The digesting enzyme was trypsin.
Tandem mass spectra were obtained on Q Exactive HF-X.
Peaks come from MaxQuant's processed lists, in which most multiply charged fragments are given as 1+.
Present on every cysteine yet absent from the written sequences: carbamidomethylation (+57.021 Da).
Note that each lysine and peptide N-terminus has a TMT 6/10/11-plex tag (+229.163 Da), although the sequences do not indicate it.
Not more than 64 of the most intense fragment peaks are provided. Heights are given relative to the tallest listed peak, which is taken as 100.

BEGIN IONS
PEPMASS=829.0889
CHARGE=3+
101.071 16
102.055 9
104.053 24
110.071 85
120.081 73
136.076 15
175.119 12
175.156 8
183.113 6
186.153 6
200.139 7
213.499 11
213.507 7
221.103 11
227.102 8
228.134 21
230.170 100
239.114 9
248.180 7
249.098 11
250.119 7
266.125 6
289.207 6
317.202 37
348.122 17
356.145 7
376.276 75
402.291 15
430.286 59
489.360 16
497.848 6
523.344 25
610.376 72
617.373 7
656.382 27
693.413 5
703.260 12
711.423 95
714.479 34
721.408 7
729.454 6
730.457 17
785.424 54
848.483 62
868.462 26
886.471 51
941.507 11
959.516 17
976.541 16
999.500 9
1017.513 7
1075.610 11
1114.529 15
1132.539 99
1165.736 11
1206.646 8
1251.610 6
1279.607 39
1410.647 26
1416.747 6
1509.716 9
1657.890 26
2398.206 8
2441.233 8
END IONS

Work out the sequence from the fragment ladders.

For precursor m/z 829.0889 and charge 3+: neutral mass 2484.245 Da.

The y ladder begins at 19.018 (water plus a proton) and is read from the C-terminus:
y1 376.276: +357.258 = K(+229.16)
y2 523.344: +147.068 = F
y3 610.376: +87.032 = S
y4 711.423: +101.047 = T
y5 848.483: +137.060 = H
y6 976.541: +128.058 = Q
y7 1075.610: +99.069 = V
y8 1206.646: +131.036 = M
From the end of the y ladder to the whole peptide (MH+): 1278.61 = a gap, not read here

Here is the b series, read from the N-terminus and starting from a proton (1.007):
b1 317.202: +316.195 = S with the terminal +229.16
b2 430.286: +113.084 = L/I
b4 656.382: +226.096 = possibly E + P (order not shown)
b5 785.424: +129.042 = E
b6 886.471: +101.047 = T
b7 1017.513: +131.042 = M
b8 1132.539: +115.026 = D
b9 1279.607: +147.068 = F
b10 1410.647: +131.040 = M
b11 1509.716: +99.069 = V

What the steps support is SL[226.096 Da]ETMDFMVQHTSFK; they leave the rest open. I and L are not distinguished.

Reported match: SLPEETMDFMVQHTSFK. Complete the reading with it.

- PE: calculated 226.095, observed 226.096
Whole peptide: calculated 2484.243 Da, measured 2484.245.

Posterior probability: 99%
Ion assignments:
  230.17 tag ion
  1132.54 b8
  711.42 y4
  110.07 H immonium
  376.28 y1
  120.08 F immonium
  610.38 y3
  848.48 y5
  430.29 b2
  785.42 b5
  886.47 b6
  1279.61 b9
  317.20 b1
  656.38 b4
  868.46 b6-H2O
  1410.65 b10
  523.34 y2
  104.05 M immonium
  228.13 int(VQ)
  959.52 y6-NH3
  348.12 int(TMD)
  976.54 y6
  101.07 Q immonium
  402.29 a2
  1114.53 b8-H2O
  703.26 int(PEETMD)
  1075.61 y7
  221.10 int(HT-H2O)
  239.11 int(HT)
  1509.72 b11
  102.06 E immonium
  999.50 b7-H2O
  227.10 int(PE)
  1206.65 y8
  356.15 int(PEE)
  200.14 int(VQ-CO)
  1017.51 b7
  289.21 a1
  1251.61 a9
  266.13 int(QH)
  693.41 y4-H2O